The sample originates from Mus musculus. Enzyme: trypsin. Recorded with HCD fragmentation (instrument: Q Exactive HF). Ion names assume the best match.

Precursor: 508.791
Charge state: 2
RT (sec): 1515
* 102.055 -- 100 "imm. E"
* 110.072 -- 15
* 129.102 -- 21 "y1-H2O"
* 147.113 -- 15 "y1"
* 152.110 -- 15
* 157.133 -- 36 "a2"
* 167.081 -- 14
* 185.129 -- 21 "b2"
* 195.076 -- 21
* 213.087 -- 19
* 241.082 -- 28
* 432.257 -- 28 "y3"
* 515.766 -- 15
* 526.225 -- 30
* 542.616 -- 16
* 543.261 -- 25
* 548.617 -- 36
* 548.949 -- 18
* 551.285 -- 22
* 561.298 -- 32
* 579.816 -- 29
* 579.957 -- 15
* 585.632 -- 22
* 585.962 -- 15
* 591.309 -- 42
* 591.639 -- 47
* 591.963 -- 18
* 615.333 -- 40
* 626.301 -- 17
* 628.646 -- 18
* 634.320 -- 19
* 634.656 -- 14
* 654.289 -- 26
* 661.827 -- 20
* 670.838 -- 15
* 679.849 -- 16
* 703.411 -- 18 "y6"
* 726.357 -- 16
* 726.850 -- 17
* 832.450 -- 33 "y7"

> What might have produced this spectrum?
ALEAISREK (confidence 0.98)

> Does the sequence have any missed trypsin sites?
1 left uncut: after R7.

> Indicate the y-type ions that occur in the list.
y1, y3, y6 and y7.

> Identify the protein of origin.
Medium-chain acyl-CoA ligase ACSF2, mitochondrial (Acsf2, Q8VCW8), residues 341 to 349.